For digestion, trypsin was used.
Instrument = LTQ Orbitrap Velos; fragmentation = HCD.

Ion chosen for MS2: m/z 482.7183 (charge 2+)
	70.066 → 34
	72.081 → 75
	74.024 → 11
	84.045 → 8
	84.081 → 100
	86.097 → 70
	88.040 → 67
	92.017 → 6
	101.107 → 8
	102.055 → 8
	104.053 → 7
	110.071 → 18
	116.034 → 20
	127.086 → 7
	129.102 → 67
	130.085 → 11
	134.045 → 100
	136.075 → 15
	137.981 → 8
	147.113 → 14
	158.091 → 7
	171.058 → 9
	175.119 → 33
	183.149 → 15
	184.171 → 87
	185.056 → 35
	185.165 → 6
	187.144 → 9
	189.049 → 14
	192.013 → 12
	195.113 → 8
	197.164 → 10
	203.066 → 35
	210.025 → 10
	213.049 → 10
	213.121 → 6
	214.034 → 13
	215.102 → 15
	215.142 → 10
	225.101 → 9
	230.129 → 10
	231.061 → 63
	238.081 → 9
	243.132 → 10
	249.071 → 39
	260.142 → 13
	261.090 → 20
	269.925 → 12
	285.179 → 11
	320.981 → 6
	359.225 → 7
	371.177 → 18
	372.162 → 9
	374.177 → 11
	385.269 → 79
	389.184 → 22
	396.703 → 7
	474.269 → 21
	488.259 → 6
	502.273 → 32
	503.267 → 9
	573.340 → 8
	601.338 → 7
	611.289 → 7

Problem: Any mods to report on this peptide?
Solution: None to report.

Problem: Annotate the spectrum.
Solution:
ion	m/z
y1 +D	134.045
y2 +D	249.071
b2 +KM	260.142
b3 +E	389.184
b4 +I	502.273
b5 +V	601.338
y1-H2O	116.034
y2-H2O	231.061
b3-H2O	371.177
b3-NH3	372.162
a1	101.107
a5	573.340
int MEI	374.177
V immonium	72.081
E-H2O immonium	84.045
K-NH3 immonium	84.081
L/I immonium	86.097
D immonium	88.040
E immonium	102.055
M immonium	104.053

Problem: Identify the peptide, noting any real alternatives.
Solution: KMEIVDDD (near certain)

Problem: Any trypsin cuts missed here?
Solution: 1 skipped, after K1.